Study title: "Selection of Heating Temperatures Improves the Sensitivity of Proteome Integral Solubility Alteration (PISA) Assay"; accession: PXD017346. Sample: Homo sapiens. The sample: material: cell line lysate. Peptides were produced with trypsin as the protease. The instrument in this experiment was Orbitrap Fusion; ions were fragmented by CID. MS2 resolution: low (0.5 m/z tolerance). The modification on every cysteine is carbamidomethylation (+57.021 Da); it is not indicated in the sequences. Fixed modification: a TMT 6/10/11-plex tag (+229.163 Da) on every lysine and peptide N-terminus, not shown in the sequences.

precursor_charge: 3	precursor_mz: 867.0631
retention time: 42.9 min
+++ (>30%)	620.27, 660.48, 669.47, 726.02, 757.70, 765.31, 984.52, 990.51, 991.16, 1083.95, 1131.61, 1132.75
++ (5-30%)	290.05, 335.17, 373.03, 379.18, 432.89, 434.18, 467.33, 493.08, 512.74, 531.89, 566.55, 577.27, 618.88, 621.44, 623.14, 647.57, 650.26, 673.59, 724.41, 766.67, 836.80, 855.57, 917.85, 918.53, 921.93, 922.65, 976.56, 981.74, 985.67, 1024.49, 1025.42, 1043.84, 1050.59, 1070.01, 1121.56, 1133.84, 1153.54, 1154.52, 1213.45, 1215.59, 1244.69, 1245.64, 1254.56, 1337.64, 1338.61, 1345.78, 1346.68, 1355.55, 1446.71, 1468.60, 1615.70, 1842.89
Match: EMCDVCETTLFNIHWVCR
Confidence: 99%
PTMs: only the fixed ones | Chemical formula: C108[13C]4H172N29[15N]O33S4 | Calculated monoisotopic mass: 2598.1690 Da | Matched intensity: 65% | Bonds covered: 14 of 17 | Source protein: Lysine-specific demethylase 3B (KDM3B, Q7LBC6) | Position in protein: 1029-1046 | Observed mass: 2598.167 Da | Order not shown by the fragments: E1-C3, N12-I13
Assignments: 335.17 [y2], 379.18 [y5²⁺], 432.89 [b5²⁺], 434.18 [y3], 493.08 [y7²⁺], 512.74 [b6²⁺], 566.55 [y8²⁺], 577.27 [b7²⁺], 620.27 [y4], 621.44 [y4 iso1], 623.14 [y9²⁺], 650.26 [b3], 669.47 [b9-H2O²⁺], 673.59 [y10²⁺], 726.02 [b10-H2O²⁺], 765.31 [b4], 917.85 [y14²⁺], 921.93 [b13²⁺], 984.52 [y7], 985.67 [y7 iso1], 990.51 [b14²⁺], 1024.49 [b6], 1025.42 [b6 iso1], 1083.95 [b15²⁺], 1131.61 [y8], 1132.75 [y8 iso1], 1153.54 [b7], 1154.52 [b7 iso1], 1213.45 [b17²⁺], 1244.69 [y9], 1245.64 [y9 iso1], 1254.56 [b8], 1337.64 [b9-H2O], 1338.61 [b9-H2O iso1], 1345.78 [y10], 1346.68 [y10 iso1], 1355.55 [b9], 1446.71 [y11], 1468.60 [b10], 1615.70 [b11], 1842.89 [b13]